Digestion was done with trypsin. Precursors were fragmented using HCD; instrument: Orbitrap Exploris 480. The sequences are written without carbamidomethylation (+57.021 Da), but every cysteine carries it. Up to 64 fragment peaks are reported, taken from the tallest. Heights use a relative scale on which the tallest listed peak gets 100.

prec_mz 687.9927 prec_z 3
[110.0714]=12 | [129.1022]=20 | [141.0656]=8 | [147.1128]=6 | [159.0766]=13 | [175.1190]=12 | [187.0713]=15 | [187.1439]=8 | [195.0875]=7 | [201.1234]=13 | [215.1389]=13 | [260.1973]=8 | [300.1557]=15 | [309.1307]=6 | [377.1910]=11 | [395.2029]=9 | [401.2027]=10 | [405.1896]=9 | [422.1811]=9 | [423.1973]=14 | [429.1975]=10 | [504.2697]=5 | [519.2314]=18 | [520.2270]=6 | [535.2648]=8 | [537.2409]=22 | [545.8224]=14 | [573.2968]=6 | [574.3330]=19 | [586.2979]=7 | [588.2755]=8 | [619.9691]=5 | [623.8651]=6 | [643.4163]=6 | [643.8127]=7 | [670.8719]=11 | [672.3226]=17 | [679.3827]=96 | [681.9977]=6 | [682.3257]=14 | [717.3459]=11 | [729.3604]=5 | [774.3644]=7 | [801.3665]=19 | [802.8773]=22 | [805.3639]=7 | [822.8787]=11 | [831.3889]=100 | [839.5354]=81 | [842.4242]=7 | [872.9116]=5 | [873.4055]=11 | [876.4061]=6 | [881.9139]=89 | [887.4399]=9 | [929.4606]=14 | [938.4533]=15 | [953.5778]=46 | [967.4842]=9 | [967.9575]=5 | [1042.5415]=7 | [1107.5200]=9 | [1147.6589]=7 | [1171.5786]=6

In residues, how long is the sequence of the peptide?
Its length is 18 residues.

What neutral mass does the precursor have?
Neutral mass: 2060.956 Da; formula: (m/z − 1.00728) × 3.

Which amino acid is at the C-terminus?
Arginine, symbol R.

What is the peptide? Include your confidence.
ADLTGGNFDELKEHICSR
Conf.: 99%
Lower-ranked matches: nothing close

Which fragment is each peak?
175.1190 y1; 422.1811 y3; 535.2648 y4; 672.3226 y5; 801.3665 y6; 929.4606 y7; 1042.5415 y8; 1171.5786 y9; 586.2979 y9 2+; 643.8127 y10 2+; 717.3459 y11 2+; 774.3644 y12 2+; 802.8773 y13 2+; 831.3889 y14 2+; 881.9139 y15 2+; 588.2755 y15 3+; 938.4533 y16 2+; 187.0713 b2; 300.1557 b3; 401.2027 b4; 822.8787 y14-NH3 2+; 872.9116 y15-H2O 2+; 873.4055 y15-NH3 2+; 159.0766 a2; 187.1439 int(LT-CO); 215.1389 int(LT); 377.1910 int(KEH-H2O); 395.2029 int(KEH); 110.0714 immonium H
Likely interfering peptide: EVGHNPVLLLER (2+), giving 423.1973 b4; 537.2409 b5; 643.4163 y5; 839.5354 y7; 953.5778 y8; 1147.6589 y10